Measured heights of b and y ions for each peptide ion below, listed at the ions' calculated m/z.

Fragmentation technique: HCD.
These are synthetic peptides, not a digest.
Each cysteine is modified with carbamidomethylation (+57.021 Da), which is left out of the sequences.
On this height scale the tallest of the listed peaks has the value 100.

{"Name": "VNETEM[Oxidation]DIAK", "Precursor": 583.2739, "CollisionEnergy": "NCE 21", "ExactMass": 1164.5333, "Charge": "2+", "mz_array": [147.1128, 214.1186, 218.1499, 343.1612, 444.2089, 446.2609, 476.7182, 533.7397, 593.2963, 722.3389, 823.3866, 948.3979, 952.4292, 1019.4350, 1066.4722], "intensity_array": [9, 77, 18, 34, 8, 5, 10, 58, 17, 39, 68, 8, 100, 9, 23], "ann": ["y(1)", "b(2)", "y(2)", "b(3)", "b(4)", "y(4)", "y(8)++", "y(9)++", "y(5)", "y(6)", "y(7)", "b(8)", "y(8)", "b(9)", "y(9)"]}

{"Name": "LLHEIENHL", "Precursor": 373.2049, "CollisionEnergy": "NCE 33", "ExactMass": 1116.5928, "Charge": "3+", "mz_array": [132.1019, 182.6208, 227.1754, 269.1608, 364.2343, 383.2037, 446.2196, 493.2769, 493.7563, 502.7616, 512.2463, 606.3610, 625.3304, 754.3730, 891.4319], "intensity_array": [11, 2, 2, 100, 46, 40, 96, 30, 5, 8, 37, 5, 35, 59, 6], "ann": ["y(1)", "b(3)++", "b(2)", "y(2)", "b(3)", "y(3)", "y(7)++", "b(4)", "b(8)++", "y(8)++", "y(4)", "b(5)", "y(5)", "y(6)", "y(7)"]}

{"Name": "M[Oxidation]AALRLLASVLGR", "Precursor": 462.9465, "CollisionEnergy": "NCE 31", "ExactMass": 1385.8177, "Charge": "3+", "mz_array": [175.1190, 219.0798, 222.6501, 232.1404, 280.1547, 290.1169, 336.6967, 345.2245, 393.2387, 444.2929, 492.8193, 531.3250, 549.3613, 559.3021, 584.8799, 602.3621, 620.3984, 672.3862, 715.4461, 785.4702, 828.5302], "intensity_array": [21, 13, 3, 12, 5, 4, 6, 35, 4, 15, 9, 36, 30, 7, 100, 36, 60, 9, 8, 5, 4], "ann": ["y(1)", "b(2)", "y(4)++", "y(2)", "b(5)++", "b(3)", "b(6)++", "y(3)", "b(7)++", "y(4)", "y(9)++", "y(5)", "y(10)++", "b(5)", "y(11)++", "y(6)", "y(12)++", "b(6)", "y(7)", "b(7)", "y(8)"]}

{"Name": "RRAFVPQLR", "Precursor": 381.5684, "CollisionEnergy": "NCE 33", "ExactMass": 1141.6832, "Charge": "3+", "mz_array": [157.1084, 175.1190, 192.6269, 257.1608, 266.1612, 288.2030, 315.6954, 364.2217, 416.2616, 428.2510, 484.7931, 493.7983, 513.3143, 531.3150, 612.3828, 630.3834, 759.4512, 830.4883, 855.4948], "intensity_array": [8, 31, 5, 25, 10, 8, 25, 8, 16, 38, 5, 8, 100, 4, 5, 4, 5, 5, 3], "ann": ["b(2)++", "y(1)", "b(3)++", "y(4)++", "b(4)++", "y(2)", "b(5)++", "b(6)++", "y(3)", "b(7)++", "b(8)++", "y(8)++", "y(4)", "b(4)", "y(5)", "b(5)", "y(6)", "y(7)", "b(7)"]}

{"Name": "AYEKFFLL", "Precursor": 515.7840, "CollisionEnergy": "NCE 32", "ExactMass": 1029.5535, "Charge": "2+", "mz_array": [132.1019, 235.1077, 245.1860, 364.1503, 492.2453, 639.3137, 667.4178, 786.3821, 796.4603, 899.4662], "intensity_array": [100, 42, 53, 8, 16, 35, 21, 86, 38, 19], "ann": ["y(1)", "b(2)", "y(2)", "b(3)", "b(4)", "b(5)", "y(5)", "b(6)", "y(6)", "b(7)"]}

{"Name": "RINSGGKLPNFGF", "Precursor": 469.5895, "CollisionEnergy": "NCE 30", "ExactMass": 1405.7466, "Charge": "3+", "mz_array": [166.0863, 223.1077, 270.1924, 370.1761, 384.2354, 413.7483, 440.2398, 462.2747, 471.2674, 519.2961, 528.2889, 581.2719, 585.3104, 592.8304, 621.3411, 713.4053, 826.4894, 879.4723], "intensity_array": [100, 42, 4, 4, 9, 15, 4, 6, 5, 61, 6, 4, 14, 5, 11, 9, 12, 1], "ann": ["y(1)", "y(2)", "b(2)", "y(3)", "b(3)", "b(8)++", "y(8)++", "b(9)++", "b(4)", "b(10)++", "b(5)", "y(5)", "b(6)", "b(11)++", "b(12)++", "b(7)", "b(8)", "y(8)"]}